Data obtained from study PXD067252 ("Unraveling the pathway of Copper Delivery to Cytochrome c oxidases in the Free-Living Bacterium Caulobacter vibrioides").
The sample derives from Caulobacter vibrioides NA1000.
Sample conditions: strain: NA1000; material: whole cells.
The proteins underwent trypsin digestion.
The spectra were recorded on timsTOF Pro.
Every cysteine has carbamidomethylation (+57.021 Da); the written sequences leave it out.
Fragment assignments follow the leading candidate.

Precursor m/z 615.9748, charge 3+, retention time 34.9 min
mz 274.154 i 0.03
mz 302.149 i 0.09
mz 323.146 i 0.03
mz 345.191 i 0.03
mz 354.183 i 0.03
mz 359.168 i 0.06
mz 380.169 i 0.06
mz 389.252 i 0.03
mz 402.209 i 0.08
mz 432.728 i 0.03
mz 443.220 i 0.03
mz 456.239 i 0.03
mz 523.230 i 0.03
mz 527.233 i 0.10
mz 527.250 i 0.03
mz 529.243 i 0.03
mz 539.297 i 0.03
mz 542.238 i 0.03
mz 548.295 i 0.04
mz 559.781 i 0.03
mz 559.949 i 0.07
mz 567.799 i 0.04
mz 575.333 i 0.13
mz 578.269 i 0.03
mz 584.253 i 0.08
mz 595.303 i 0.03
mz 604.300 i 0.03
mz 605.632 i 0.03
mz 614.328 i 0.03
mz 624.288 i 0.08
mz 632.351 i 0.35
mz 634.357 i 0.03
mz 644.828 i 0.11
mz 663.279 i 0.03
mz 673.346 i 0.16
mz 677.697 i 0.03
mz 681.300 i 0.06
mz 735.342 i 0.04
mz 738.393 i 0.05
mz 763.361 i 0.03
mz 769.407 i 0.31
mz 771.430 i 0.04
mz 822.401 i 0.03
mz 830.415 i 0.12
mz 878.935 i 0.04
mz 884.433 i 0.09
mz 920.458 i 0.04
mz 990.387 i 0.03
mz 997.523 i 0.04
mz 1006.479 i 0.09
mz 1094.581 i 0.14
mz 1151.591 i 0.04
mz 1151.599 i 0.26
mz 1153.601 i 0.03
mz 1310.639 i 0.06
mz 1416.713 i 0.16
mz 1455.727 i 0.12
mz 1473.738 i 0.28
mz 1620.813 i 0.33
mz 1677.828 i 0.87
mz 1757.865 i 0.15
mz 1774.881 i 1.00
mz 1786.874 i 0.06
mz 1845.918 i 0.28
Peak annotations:
  389.252 y3 +TLR
  575.333 y4 +W
  632.351 y5 +G
  769.407 y6 +H
  884.433 y7 +D
  997.523 y8 +L
  1094.581 y9 +P
  1151.599 y10 +G
  644.828 y11^2 +H
  673.346 y12^2 +G
  1416.713 y13 +A
  1473.738 y14 +G
  1620.813 y15 +F
  1677.828 y16 +G
  559.949 y16^3
  1774.881 y17 +P
  567.799 y10-NH3^2
  1455.727 y14-H2O
  830.415 y16-H2O^2
  1757.865 y17-NH3
  878.935 y17-H2O^2
  1845.918 prec
  302.149 internal PGF
  323.146 internal GAGH
Sequence: APGFGAGHGPLDHGWTLR
Confidence: confident
Elemental formula: C84H120N26O22 | Precursor error: -2.4 ppm | Share of listed intensity explained: 75% | Bond coverage: 15 of 17 | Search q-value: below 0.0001 | Protein's organism: Caulobacter vibrioides | Neutral mass: 1844.903 Da | Order taken from the database: T16-R18